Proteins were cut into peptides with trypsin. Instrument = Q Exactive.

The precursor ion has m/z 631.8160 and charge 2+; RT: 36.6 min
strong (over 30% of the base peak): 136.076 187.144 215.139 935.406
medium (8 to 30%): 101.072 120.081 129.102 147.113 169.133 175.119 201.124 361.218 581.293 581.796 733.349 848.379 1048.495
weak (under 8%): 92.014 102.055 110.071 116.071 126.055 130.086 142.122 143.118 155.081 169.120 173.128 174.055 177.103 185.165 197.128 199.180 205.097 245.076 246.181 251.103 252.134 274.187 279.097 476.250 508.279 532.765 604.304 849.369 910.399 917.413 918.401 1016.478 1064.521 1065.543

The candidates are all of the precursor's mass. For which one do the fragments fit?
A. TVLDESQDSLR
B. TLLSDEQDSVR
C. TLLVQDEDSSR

B, i.e. TLLSDEQDSVR. Compare the matched b and y ions: 3 for A, 11 for B and 5 for C.

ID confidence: confident
Labelled peaks: a(2) = 187.14; b(2) = 215.14; y(8) = 935.41; y(9) = 1048.50; y(6) = 733.35; y(7) = 848.38; imm. Q = 101.07; y(1) = 175.12; y(10)++ isotope = 581.80; y(3) = 361.22; y(10)++ = 581.29; LS internal = 201.12; b(2)-H2O = 197.13; y(5) = 604.30; LS-CO internal = 173.13; y(4) = 476.25; imm. E = 102.06; y(2) = 274.19; DE internal = 245.08